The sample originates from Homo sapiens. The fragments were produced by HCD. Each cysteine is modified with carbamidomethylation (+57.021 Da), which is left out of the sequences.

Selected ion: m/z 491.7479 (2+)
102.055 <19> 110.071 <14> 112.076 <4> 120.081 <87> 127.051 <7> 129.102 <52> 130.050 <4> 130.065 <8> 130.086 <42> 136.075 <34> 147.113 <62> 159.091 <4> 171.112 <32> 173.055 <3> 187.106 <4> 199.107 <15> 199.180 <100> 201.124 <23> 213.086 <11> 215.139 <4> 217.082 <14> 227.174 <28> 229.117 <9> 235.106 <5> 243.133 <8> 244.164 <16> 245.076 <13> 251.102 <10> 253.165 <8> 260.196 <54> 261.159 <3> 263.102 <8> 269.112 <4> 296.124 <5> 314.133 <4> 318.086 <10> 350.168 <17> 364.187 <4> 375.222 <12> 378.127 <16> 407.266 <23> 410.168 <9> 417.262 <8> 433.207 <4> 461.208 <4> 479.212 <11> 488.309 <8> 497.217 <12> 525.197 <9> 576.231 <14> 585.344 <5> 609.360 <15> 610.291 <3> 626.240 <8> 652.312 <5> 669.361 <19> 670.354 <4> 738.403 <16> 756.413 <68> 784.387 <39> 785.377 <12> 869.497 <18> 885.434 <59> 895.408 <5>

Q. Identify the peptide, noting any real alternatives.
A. PTDFDFLK [very strong, 99%]

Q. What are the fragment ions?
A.
120.08,F immonium
129.10,y1-H2O
130.09,y1-NH3
147.11,y1
171.11,a2
199.11,b2
260.20,y2
296.12,b3-H2O
314.13,b3
378.13,int. DFD
407.27,y3
410.17,int. FDF
433.21,a4
461.21,b4
525.20,int. DFDF
576.23,b5
669.36,y5
784.39,y6
885.43,y7